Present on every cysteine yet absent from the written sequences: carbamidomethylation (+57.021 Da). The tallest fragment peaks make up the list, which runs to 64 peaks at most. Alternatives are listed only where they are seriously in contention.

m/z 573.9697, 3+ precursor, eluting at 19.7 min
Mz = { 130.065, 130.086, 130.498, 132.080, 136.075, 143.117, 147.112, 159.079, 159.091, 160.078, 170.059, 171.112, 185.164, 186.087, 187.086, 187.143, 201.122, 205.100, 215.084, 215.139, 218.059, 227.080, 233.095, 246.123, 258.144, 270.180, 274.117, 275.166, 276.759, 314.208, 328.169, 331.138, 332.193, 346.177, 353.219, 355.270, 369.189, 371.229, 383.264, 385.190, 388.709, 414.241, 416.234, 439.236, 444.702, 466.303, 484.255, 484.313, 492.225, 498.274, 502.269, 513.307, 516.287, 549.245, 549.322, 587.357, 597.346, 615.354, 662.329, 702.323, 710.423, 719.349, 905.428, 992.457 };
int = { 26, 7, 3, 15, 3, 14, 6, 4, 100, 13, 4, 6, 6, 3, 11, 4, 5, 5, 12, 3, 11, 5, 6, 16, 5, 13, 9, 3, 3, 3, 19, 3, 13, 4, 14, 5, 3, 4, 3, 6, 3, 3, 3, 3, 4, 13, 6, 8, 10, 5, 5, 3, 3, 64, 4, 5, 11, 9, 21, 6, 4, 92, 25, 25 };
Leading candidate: MTLVGIISWGLGCGQK - high
Modifications: only the fixed ones
Molecular formula: C76H126N20O21S2
Calculated mass: 1718.8848 Da
Precursor mass error: +1.4 ppm
Matched intensity: 77%
Backbone bonds with an ion: 12 of 15
Source protein: Tissue-type plasminogen activator (PLAT, P00750)
Protein positions: 525-540
Measured neutral mass: 1718.887 Da
Annotated peaks: 159.091 = W immonium | 719.349 = y7+ | 549.245 = y5+ | 992.457 = y9+ | 905.428 = y8+ | 662.329 = y6+ | 328.169 = b3-H2O+ | 246.123 = internal SW-CO | 143.117 = internal GI-CO | 332.193 = y3+ | 270.180 = internal LVG | 215.084 = b2-H2O+ | 597.346 = b6-H2O+ | 218.059 = internal GC | 492.225 = y4+ | 615.354 = b6+ | 274.117 = internal SW | 130.086 = y1-NH3+ | 484.255 = b5-H2O+ | 233.095 = b2+ | 147.112 = y1+ | 171.112 = internal GI | 702.323 = y7-NH3+ | 502.269 = b5+ | 205.100 = a2+ | 258.144 = y2-NH3+ | 587.357 = a6+ | 201.122 = internal IS | 187.143 = internal TL-CO | 346.177 = b3+ | 444.702 = y8-NH3++ | 710.423 = b7-H2O+ | 371.229 = internal TLVG | 314.208 = internal TLV | 186.087 = internal GQ | 383.264 = internal LVGI | 215.139 = internal TL | 331.138 = internal SWG

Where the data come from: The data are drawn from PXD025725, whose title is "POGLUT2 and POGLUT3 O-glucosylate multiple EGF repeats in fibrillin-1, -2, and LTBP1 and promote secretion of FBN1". The sample comes from Homo sapiens. Sample conditions: strain: HEK293T; material: recombinant protein purified from conditioned medium; genotype: wild type; protein: FBN1 N-terminal fragment. Proteolysis was carried out with trypsin. Precursors were fragmented using HCD; instrument: Q Exactive.